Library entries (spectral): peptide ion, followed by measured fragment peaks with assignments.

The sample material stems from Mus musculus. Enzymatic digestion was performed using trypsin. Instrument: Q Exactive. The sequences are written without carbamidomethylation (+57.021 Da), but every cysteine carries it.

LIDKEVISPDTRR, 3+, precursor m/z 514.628
110.07 3
112.09 5 imm(R-NH3)
120.08 5
129.10 48
136.08 28
143.12 2
145.10 15
147.11 6
157.10 2
157.11 2 y1-H2O
158.09 2 y1-NH3
173.09 31
173.13 4 IS-CO internal
175.12 46 y1
185.16 8 VI-CO internal
194.63 2
195.11 3
199.18 86 a2
201.12 9 IS internal
209.09 7
213.16 2 VI internal
216.64 68 y3++
226.12 18
227.18 15 b2
229.12 8 ID internal
230.08 5
233.09 5
233.13 3
240.13 5
244.13 21 DK internal
251.10 4
260.11 5
272.17 5
276.07 3
276.17 7
279.10 5
286.14 2
322.68 8 y5++
342.20 7 b3
343.20 2
352.20 6
355.16 11 DKE-H2O internal
357.21 2 IDK internal
360.22 2
366.19 15 y6++
369.23 34
373.17 10 DKE internal
375.13 6
379.19 5
400.89 2 y10+++
401.23 5
408.14 2
415.24 6 y3-NH3
422.74 14 y7++
429.22 2
432.27 17 y3
433.57 2
439.24 9 y11+++
444.24 3
470.24 2 PDTR internal
470.30 2 b4
472.27 35 y8++
476.93 9 y12+++
482.31 28
486.25 2
527.79 8 y9-H2O++
534.84 5
536.79 52 y9++
575.28 2
585.32 5
591.83 2 y10-H2O++
592.33 5 y10-NH3++
597.34 16
598.87 2
599.34 6 b5
600.84 63 y10++
622.36 4
627.33 12 y5-NH3
644.35 12 y5
649.35 10 y11-H2O++
654.32 4
658.35 100 y11++
672.36 2
688.37 2
698.41 7 b6
713.37 5 y6-H2O
714.36 15 y6-NH3
714.89 20 y12++
731.38 9 y6
751.40 8
757.37 28
769.41 2
816.48 2
827.44 9 y7-NH3
844.46 5 y7
856.43 9
866.44 5
884.44 2
943.52 2 y8
1055.54 2 y9-NH3
P(correct): 0.99

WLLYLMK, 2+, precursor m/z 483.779
67.56 3
70.07 16
71.43 3
72.08 16
84.08 12 imm(K-NH3)
86.10 100 imm(L/I)
91.93 10
104.05 6 imm(M)
120.08 21
129.10 34 y1-H2O
130.07 16
130.09 16 y1-NH3
132.08 23
136.08 30 imm(Y)
147.11 25 y1
159.09 80 imm(W)
170.06 73
175.12 4
190.07 4
199.18 14 LL-CO internal
200.14 19
227.15 6
227.18 5 LL internal
249.16 12 LY-CO internal
255.15 37
272.18 34 a2
277.16 23 LY internal
278.15 39 y2
283.15 6
300.17 5 b2
390.24 28 LLY internal
554.30 13 y4
667.38 21 y5
780.47 14 y6
P(correct): 0.99

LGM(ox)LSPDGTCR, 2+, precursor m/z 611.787
86.10 39 imm(L/I)
91.93 3
101.07 14
102.06 2
110.07 7
112.09 1 imm(R-NH3)
113.07 2
115.09 2
120.05 13
120.08 41
124.04 6
126.06 1
129.10 11
133.04 4 imm(C(cam))
136.08 44
141.10 1
143.12 1 a2
147.11 4
148.04 4
155.08 1
157.11 1 y1-H2O
158.09 6 y1-NH3
160.11 1
165.10 8
171.11 11 b2
173.13 2
175.12 20 y1
176.11 5
177.10 6
185.09 2
188.04 6
195.11 2
197.13 5
201.12 5
203.10 1
204.13 2
205.06 17
212.10 1
213.09 1
215.12 2
215.14 4
221.13 100
223.11 8
232.14 15
233.13 10
241.08 1
248.07 2
249.12 31
250.12 5
251.10 2
254.15 6 b3-CH4SO
258.14 2
261.13 7
273.13 1
276.14 5
278.15 2
283.14 6
318.12 2
318.15 36 b3
330.15 1 M(ox)LS-H2O internal
335.15 2 y2
341.18 2
348.16 2 M(ox)LS internal
353.15 7 y6++
360.16 2
370.14 7
387.17 8
396.67 1 y7++
398.28 3
403.24 3
405.18 7 GM(ox)LS internal
426.27 2
454.27 9 b5-CH4SO
462.23 5
490.27 2
493.22 43 y4
563.28 11
579.79 2
580.28 4
608.24 4 y5
622.27 2
688.28 6 y6-NH3
705.30 90 y6
723.31 12
774.32 2 y7-H2O
785.33 2
792.33 47 y7
794.32 4
810.34 29
905.42 24 y8
948.39 4
955.40 2
973.40 31
988.45 2 y9-CH4SO
P(correct): 0.99

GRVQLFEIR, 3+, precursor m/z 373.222
84.04 1
84.05 36 imm(E-H2O)
84.08 4
86.10 84 imm(L/I)
101.07 6 imm(Q)
102.06 5 imm(E)
103.05 1
110.07 3
112.09 3 imm(R-NH3)
113.07 1
115.09 3
116.07 4
120.08 100 imm(F)
123.12 4
129.07 6
129.10 7
130.09 1
136.08 3
147.11 6
156.11 4
158.09 13 y1-NH3
165.62 1
175.12 32 y1
176.11 1
197.10 14 b2-NH3
197.13 6
198.62 4
200.12 2 y3-H2O++
207.13 5
214.13 12 b2
215.14 6
221.13 3 b4++
225.12 3
228.14 1 VQ internal
233.17 1
241.17 3
246.18 1
249.12 5 FE-CO internal
255.16 16
263.68 6
271.18 8 y2-NH3
277.12 7 FE internal
282.19 1
282.66 1 y4++
285.20 6 a3
288.20 47 y2
312.21 1
313.20 10 b3
330.23 20
382.21 3
399.24 11 y3-H2O
413.26 13 a4
417.25 39 y3
424.23 1 b4-NH3
441.26 39 b4
509.32 8
526.35 21 a5
537.32 5 b5-NH3
543.31 2
547.29 2 y4-NH3
554.34 13 b5
564.32 28 y4
677.39 4 y5
P(correct): 0.99

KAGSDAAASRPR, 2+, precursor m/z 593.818
84.08 100 imm(K-NH3)
101.11 11 a1
112.09 10 imm(R-NH3)
129.10 65
155.12 8
157.11 11 y1-H2O
175.12 5 y1
182.13 4 b2-H2O
200.14 9 b2
212.14 3
272.17 20 y2
357.78 3
364.71 31 y7++
422.23 4 y8++
424.03 4
441.21 3 b5-H2O
442.19 3 b5-NH3
453.03 4
459.22 19 b5
466.24 8
473.97 4
475.84 3
494.25 17 y10++
506.76 3 b11++
515.31 3 y4
515.77 11
516.26 3
516.79 5
529.62 13
529.69 17
529.78 23
530.27 9
530.44 4
541.59 11
563.80 4
567.23 3
572.80 5
573.31 5
576.30 3
576.80 4
584.81 36 precursor-H2O++
585.31 68 precursor-NH3++
586.33 3 y5
640.35 4 y6-NH3
657.38 4 y6
711.38 3 y7-NH3
728.41 24 y7
970.48 9 y10-NH3
987.49 10 y10
988.51 3
1030.51 4
1041.51 10 y11-NH3
1059.54 4
P(correct): 0.99